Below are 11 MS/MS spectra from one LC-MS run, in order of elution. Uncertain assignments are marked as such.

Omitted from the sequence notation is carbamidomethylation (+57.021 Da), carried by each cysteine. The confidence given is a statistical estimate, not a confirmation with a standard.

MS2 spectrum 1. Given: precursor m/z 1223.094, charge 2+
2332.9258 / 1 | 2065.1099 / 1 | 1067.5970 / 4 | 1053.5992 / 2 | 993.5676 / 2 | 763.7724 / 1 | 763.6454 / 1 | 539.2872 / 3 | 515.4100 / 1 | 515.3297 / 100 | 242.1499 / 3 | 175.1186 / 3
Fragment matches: none made
Peptide call: unidentified

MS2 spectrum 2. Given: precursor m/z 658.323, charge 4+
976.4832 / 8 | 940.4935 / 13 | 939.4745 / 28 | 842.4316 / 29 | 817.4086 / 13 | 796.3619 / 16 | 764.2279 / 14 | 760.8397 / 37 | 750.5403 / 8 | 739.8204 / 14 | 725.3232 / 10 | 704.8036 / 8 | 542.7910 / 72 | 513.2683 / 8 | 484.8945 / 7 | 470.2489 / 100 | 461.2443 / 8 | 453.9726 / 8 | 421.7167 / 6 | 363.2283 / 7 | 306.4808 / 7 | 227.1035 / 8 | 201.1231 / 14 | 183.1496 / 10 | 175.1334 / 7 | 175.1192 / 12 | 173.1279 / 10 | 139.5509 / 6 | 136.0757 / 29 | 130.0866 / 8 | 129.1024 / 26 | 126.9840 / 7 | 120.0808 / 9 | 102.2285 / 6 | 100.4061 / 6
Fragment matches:
ion	m/z
y8	842.4316
y8 2+	421.7167
y9	939.4745
y9 2+	470.2489
b14 2+	725.3232
b15 2+	760.8397
b16 2+	796.3619
y1-H2O	129.1024
y1-NH3	130.0866
y9-H2O 2+	461.2443
a2	183.1496
int. SI-CO	173.1279
int. SI	201.1231
Peptide call: LPEGPSIEDHTSEGAAVPPVSSHSTK with an M+1 precursor [0.60]

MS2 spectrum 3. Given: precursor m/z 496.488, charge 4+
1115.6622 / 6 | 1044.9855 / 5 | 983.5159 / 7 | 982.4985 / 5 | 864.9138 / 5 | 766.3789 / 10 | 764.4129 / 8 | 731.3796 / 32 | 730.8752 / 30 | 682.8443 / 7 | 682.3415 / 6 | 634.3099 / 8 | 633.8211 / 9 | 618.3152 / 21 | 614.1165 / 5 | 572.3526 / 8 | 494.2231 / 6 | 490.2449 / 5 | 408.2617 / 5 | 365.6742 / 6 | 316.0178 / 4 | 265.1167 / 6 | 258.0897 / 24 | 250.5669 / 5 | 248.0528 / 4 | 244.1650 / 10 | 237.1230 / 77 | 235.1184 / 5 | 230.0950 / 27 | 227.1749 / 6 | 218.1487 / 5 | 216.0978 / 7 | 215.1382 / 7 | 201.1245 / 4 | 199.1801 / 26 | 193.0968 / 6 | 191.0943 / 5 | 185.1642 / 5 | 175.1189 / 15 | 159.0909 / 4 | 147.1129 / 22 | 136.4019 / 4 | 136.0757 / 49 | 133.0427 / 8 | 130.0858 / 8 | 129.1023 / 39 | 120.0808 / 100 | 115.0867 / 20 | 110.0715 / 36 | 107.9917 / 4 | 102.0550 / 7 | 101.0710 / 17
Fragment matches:
ion	m/z
y1	175.1189
y6	618.3152
y9	982.4985
y11 2+	633.8211
y12 2+	682.3415
y13 2+	730.8752
b2	265.1167
a2	237.1230
int. PC-CO	230.0950
int. PH	235.1184
int. PC	258.0897
imm. H	110.0715
imm. F	120.0808
imm. C(cam)	133.0427
imm. Y	136.0757
y12 2+ isotope	682.8443
y13 2+ isotope	731.3796
Peptide call: TYPCPPHFNHLGSDLAR with an M+1 precursor [0.90]

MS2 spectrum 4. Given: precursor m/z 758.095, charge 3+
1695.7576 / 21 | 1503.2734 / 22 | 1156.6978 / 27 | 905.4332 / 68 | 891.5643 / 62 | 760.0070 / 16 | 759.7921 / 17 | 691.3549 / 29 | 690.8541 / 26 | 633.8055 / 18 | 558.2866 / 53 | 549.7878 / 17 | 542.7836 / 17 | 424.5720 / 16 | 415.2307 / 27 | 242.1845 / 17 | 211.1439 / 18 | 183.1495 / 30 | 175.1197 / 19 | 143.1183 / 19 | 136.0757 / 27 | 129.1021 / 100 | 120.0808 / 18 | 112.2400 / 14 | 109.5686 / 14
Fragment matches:
ion	m/z
y9	905.4332
y11 2+	558.2866
y14 2+	690.8541
b2	242.1845
b9	891.5643
b12	1156.6978
y1-H2O	129.1021
y13-NH3 2+	633.8055
y14 2+ isotope	691.3549
Peptide call: LKPAPSALLPPAPISGQSPSSQK with an M+1 precursor [0.60]

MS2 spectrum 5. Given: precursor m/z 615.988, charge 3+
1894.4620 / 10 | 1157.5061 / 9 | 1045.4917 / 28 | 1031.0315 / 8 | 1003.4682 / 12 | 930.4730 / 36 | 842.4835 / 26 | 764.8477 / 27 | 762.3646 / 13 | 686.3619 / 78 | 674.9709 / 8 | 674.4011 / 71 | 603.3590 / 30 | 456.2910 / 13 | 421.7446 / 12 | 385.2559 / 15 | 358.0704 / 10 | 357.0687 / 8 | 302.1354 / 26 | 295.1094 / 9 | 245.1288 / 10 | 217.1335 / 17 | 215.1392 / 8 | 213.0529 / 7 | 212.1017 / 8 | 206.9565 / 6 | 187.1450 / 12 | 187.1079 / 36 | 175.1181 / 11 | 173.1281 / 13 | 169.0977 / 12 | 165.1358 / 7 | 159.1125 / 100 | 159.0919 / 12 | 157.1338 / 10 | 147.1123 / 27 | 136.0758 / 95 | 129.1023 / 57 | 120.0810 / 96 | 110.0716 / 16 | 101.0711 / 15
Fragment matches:
ion	m/z
y1	175.1181
y3	385.2559
y4	456.2910
y5	603.3590
y6	674.4011
y8	842.4835
y8 2+	421.7446
b8	1003.4682
b3-H2O 2+	169.0977
imm. Q	101.0711
imm. F	120.0810
Peptide call: KPECVFQNPAAFAPLR with an M+1 precursor [0.90]

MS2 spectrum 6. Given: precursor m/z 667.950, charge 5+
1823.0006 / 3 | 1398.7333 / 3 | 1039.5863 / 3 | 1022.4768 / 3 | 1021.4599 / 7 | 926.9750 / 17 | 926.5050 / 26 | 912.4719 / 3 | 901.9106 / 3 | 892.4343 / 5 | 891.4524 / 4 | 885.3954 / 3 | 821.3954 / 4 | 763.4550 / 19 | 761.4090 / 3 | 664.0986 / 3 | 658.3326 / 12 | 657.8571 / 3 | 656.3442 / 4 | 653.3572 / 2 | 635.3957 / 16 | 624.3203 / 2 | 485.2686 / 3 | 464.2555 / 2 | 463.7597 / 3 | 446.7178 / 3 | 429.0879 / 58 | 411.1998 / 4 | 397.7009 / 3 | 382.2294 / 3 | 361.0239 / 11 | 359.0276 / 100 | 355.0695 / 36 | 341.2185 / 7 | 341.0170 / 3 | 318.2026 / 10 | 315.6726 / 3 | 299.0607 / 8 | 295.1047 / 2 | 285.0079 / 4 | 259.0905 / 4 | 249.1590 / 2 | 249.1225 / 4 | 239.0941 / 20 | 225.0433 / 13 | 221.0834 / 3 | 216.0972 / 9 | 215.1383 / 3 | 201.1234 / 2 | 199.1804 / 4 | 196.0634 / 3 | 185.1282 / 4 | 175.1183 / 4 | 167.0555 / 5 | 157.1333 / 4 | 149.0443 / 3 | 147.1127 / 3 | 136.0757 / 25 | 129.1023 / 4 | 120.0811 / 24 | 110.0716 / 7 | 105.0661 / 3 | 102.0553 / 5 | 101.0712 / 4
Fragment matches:
ion	m/z
y1	175.1183
y5	635.3957
y5 2+	318.2026
y7	763.4550
y7 2+	382.2294
y8	926.5050
y8 2+	463.7597
y9	1039.5863
b5	658.3326
b6	821.3954
b6 2+	411.1998
b7	892.4343
b7 2+	446.7178
b8	1021.4599
b10 2+	624.3203
a2	249.1225
imm. Q	101.0712
imm. E	102.0553
imm. H	110.0716
imm. F	120.0811
imm. Y	136.0757
Peptide call: FERPQYAEILLAHPDAPMSQIYGAPHLLR with an M+2 precursor [0.90]

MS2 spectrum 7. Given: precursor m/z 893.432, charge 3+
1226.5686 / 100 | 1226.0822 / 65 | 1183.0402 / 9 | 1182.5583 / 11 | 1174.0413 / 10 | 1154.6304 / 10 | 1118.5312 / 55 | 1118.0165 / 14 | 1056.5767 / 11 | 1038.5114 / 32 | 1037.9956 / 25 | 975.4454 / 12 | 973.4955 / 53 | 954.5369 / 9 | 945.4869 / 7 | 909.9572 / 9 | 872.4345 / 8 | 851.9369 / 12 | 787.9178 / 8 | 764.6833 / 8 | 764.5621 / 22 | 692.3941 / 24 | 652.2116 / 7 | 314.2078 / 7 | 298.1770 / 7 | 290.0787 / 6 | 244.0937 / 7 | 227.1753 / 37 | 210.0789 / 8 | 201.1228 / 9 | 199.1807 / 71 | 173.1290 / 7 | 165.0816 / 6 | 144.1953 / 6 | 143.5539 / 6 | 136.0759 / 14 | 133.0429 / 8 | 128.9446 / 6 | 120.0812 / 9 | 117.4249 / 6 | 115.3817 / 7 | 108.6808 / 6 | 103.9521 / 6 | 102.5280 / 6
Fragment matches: none made
Peptide call: no reliable match

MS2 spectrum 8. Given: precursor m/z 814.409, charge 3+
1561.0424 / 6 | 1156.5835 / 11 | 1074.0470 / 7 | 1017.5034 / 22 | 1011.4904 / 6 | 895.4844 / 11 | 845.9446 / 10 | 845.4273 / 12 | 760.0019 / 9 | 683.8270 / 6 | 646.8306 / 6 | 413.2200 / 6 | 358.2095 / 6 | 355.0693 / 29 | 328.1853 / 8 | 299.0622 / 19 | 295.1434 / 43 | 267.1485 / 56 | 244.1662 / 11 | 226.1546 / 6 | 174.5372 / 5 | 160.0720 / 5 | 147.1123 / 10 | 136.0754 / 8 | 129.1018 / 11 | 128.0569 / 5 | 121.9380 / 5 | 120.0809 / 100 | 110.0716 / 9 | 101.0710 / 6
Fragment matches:
ion	m/z
y1	147.1123
y2	244.1662
y3	358.2095
y10	1156.5835
y15 2+	845.9446
y18 2+	1017.5034
y19 2+	1074.0470
b2	295.1434
y1-H2O	129.1018
y2-H2O	226.1546
a2	267.1485
imm. H	110.0716
imm. F	120.0809
Peptide call: FFIEDVVLANHPN(+0.98)LFNPDNPK [0.35] / FFIEDVVLAN(+0.98)HPNLFNPDNPK [0.25] / FFIEDVVLANHPNLFN(+0.98)PDNPK [0.15]

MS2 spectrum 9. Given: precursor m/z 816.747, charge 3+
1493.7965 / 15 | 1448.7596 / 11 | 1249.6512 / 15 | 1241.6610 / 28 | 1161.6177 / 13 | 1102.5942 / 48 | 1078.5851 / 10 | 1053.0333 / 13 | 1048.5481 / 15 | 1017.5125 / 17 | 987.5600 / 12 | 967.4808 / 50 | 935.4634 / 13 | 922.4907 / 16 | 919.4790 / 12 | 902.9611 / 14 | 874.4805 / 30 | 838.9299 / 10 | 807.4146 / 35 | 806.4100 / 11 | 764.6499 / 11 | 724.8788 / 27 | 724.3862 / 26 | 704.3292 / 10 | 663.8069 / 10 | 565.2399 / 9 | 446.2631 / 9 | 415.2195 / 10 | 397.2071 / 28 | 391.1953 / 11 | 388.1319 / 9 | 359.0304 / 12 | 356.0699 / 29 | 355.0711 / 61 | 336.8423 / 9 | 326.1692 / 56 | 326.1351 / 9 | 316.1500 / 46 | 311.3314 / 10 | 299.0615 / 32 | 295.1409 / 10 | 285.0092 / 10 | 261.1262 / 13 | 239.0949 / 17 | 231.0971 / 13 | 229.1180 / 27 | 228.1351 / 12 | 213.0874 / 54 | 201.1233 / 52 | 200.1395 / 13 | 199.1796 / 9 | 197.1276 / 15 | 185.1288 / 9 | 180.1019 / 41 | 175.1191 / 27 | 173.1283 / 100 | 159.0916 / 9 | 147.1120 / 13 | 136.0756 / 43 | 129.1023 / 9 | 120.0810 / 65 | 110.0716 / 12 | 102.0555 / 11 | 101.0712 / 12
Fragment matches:
ion	m/z
y1	175.1191
y4	565.2399
y7	935.4634
y8	1048.5481
y12 2+	724.3862
y15 2+	902.9611
y16 2+	967.4808
b2	231.0971
b4	415.2195
b2-H2O	213.0874
b3-H2O	326.1692
b4-H2O	397.2071
a1	102.0555
imm. Q	101.0712
Peptide call: ETLAVEEEVAQSLLELKECTR with an M+1 precursor [0.75] / ETLAVEEEVAQ(+0.98)SLLELKECTR [0.05]

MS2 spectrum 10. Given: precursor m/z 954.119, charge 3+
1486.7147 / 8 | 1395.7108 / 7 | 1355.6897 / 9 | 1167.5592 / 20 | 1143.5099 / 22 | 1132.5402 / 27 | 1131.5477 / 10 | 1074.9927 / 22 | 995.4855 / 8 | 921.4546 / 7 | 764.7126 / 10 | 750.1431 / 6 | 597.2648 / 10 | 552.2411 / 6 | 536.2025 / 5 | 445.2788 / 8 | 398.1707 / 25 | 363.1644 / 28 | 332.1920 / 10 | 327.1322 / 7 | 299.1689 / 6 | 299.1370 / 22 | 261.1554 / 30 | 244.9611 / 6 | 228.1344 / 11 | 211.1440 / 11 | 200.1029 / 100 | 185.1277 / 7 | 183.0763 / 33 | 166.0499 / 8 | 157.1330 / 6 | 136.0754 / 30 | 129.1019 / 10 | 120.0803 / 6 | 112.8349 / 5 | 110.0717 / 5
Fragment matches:
ion	m/z
y2	261.1554
y3	332.1920
y4	445.2788
y10	1143.5099
y12	1355.6897
y13	1486.7147
y16 2+	921.4546
y18 2+	1074.9927
y19 2+	1131.5477
b2	200.1029
b3	363.1644
b5	597.2648
y1-H2O	129.1019
b2-NH3	183.0763
int. AI-CO	157.1330
int. AI	185.1277
int. LN	228.1344
int. YY-CO	299.1370
int. LAN	299.1689
int. YY	327.1322
int. YYA	398.1707
imm. H	110.0717
imm. F	120.0803
imm. Y	136.0754
Peptide call: AQYYAICFLNQMVLSHEESELANK with an M+2 precursor [0.90]

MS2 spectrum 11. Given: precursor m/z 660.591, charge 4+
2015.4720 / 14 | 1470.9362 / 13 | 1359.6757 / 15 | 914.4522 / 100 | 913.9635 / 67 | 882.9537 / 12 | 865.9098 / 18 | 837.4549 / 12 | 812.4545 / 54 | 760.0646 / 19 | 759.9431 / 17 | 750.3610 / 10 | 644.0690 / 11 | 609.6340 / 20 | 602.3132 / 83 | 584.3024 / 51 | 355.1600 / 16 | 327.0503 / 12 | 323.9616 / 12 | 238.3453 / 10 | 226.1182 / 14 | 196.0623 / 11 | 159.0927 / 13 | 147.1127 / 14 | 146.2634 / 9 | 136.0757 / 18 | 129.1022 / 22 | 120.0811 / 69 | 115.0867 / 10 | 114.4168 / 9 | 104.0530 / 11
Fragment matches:
ion	m/z
y1	147.1127
y10	1359.6757
y14 2+	913.9635
y14 3+	609.6340
b6	602.3132
b8	812.4545
y1-H2O	129.1022
b6-H2O	584.3024
int. PQ	226.1182
int. PQE	355.1600
imm. M	104.0530
imm. F	120.0811
imm. Y	136.0757
Peptide call: KTEGVSPIPQEIFEYLM(+15.99)DRLEK with an M+1 precursor [0.60]

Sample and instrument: Source organism: Mus musculus. The sample: strain: E14 embryonic stem cells; material: nuclear extract; genotype: endogenous N-terminal FLAG-HA-tagged Kat6b; treatment: FLAG affinity purification, bait KAT6B; extract: anti-FLAG pull-down eluate, in-gel trypsin digest. Enzyme: trypsin. Instrument: Orbitrap Fusion Lumos (fragmentation by HCD).